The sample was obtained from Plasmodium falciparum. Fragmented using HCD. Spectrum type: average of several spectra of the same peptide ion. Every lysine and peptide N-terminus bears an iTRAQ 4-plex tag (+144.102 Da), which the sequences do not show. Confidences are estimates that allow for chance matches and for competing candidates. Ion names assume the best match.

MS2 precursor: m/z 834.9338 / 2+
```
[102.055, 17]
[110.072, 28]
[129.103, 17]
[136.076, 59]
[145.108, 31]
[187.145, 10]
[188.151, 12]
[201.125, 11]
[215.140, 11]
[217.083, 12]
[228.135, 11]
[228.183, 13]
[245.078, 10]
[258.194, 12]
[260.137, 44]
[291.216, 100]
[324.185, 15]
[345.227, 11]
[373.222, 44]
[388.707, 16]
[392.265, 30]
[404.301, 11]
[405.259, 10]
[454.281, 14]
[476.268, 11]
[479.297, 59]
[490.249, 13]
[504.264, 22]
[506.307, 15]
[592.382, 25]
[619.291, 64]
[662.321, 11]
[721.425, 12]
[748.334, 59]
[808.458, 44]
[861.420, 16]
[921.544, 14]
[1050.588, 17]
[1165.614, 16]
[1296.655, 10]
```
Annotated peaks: 291.22 -> y1, 619.29 -> b4, 479.30 -> y3, 748.33 -> b5, 260.14 -> b1, 808.46 -> y6, 373.22 -> b2, 145.11 -> tag ion, 392.27 -> y2, 592.38 -> y4, 504.26 -> b3, 1050.59 -> y8, 102.06 -> Imm-E, 861.42 -> b6, 1165.61 -> y9, 921.54 -> y7, 217.08 -> int. SE, 721.43 -> y5, 476.27 -> a3, 201.13 -> int. IS, 345.23 -> a2, 245.08 -> int. DE, 1296.66 -> y10
Call: DLMDEISEISTK
Match probability: 99%
Lower-ranked matches: n/a
Explained intensity: 71%; Backbone bonds with an ion: 11 of 11